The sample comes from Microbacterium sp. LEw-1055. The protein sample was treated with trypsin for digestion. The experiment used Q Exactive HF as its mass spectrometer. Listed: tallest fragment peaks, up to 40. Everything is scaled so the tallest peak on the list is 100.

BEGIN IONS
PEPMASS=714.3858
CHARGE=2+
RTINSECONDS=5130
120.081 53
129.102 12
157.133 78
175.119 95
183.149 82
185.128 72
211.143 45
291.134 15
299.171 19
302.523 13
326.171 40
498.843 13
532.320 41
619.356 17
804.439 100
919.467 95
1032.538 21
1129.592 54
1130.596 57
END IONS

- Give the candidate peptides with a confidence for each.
  LANPLDGQSPFLR
How sure: high, 99%

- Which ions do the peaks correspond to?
  120.081 [imm F] | 157.133 [a2] | 175.119 [y1] | 183.149 [int. PL-CO] | 185.128 [b2] | 211.143 [int. PL] | 299.171 [b3] | 326.171 [int. PLD] | 532.320 [y4] | 619.356 [y5] | 804.439 [y7] | 919.467 [y8] | 1032.538 [y9] | 1129.592 [y10] | 1130.596 [y10 isotope]

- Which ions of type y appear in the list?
  y1, y4, y5, y7, y8, y9 and y10.

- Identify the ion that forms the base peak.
  The ion y7 gives the peak at m/z 804.439; it corresponds to the last 7 residues (GQSPFLR), charge 1+.

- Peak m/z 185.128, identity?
  Ion b2 is the peak at m/z 185.128: the first 2 residues (LA), charge 1+.

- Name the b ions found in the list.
  b2 and b3.